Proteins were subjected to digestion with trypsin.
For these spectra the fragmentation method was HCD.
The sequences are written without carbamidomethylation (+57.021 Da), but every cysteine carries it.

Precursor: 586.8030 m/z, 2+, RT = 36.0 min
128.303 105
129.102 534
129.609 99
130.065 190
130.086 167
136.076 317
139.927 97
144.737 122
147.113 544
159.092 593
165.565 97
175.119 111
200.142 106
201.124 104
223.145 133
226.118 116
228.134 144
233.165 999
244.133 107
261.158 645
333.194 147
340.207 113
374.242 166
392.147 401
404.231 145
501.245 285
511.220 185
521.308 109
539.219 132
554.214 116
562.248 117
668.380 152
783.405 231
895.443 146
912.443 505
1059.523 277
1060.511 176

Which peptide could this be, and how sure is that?
IFEDFFINK
Confidence in the match: confident, 99%

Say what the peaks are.
y1-H2O (129.102), y1-NH3 (130.086), y1 (147.113), internal-IN (228.134), a2 (233.165), y2-NH3 (244.133), b2 (261.158), y3 (374.242), internal-FED (392.147), y4 (521.308), internal-FEDF (539.219), y5 (668.380), y6 (783.405), b7 (912.443), y8 (1059.523)